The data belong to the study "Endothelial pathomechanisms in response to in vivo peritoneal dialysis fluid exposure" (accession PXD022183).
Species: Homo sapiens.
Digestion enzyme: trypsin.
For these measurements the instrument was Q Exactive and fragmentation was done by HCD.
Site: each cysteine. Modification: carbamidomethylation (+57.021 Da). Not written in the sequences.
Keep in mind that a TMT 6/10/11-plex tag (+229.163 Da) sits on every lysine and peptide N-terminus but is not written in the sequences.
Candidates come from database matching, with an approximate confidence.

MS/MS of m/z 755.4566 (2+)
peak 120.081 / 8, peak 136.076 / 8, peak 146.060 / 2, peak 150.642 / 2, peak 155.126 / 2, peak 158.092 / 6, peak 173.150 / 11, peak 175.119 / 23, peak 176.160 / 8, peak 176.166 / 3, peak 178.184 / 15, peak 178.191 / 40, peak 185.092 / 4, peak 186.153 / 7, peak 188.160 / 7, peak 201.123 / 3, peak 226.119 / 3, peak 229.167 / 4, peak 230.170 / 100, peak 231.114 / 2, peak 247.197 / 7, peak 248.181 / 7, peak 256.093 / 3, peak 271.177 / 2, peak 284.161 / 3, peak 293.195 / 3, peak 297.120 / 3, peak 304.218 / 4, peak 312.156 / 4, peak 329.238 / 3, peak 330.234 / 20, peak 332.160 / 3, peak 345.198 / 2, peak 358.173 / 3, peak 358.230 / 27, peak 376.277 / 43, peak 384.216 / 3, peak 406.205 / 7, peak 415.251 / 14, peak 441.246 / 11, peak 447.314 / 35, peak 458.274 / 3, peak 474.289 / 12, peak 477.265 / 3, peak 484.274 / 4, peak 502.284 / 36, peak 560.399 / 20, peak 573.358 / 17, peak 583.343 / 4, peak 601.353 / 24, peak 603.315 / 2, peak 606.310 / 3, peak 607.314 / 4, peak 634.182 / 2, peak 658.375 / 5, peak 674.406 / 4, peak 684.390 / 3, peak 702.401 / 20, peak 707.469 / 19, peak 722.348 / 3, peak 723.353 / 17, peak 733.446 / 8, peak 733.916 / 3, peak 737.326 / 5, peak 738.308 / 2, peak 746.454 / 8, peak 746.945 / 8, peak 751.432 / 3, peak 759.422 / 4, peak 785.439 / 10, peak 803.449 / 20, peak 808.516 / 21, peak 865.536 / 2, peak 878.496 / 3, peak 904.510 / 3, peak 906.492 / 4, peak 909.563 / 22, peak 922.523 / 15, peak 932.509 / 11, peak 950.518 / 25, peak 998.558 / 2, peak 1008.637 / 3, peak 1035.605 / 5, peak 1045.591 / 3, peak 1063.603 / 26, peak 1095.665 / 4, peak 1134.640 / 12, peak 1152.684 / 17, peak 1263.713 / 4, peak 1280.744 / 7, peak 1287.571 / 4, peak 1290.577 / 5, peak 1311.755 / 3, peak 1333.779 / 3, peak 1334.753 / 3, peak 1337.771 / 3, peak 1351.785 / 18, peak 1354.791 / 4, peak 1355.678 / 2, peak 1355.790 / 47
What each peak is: y1 +K (376.277); y2 +A (447.314); y3 +L (560.399); y4 +F (707.469); y5 +T (808.516); y6 +T (909.563); y7 +V (1008.637); y8 +S (1095.665); y9 +G (1152.684); b1 +Q (358.230); b2 +G (415.251); b3 +S (502.284); b4 +V (601.353); b5 +T (702.401); b6 +T (803.449); b7 +F (950.518); b8 +L (1063.603); b9 +A (1134.640); b3-18 (484.274); b4-18 (583.343); b5-18 (684.390); b6-18 (785.439); b7-18 (932.509); b8-18 (1045.591); a1 (330.234); a3 (474.289); a4 (573.358); a5 (674.406); a7 (922.523); a8 (1035.605); prec-18^2+ (746.454); prec-17^2+ (746.945); int VT (201.123); imm. F (120.081); tag ion (230.170)
Candidate sequences:
#1 QGSVTTFLAK, 0.99
Molecular formula: C63[13C]8H118N14[15N]2O19
Theoretical neutral mass: 1508.8968 Da
Bonds covered: 9 of 9
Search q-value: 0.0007
Protein: Fibulin-2 (FBLN2, P98095)
Position in protein: 1165-1174
Species: Homo sapiens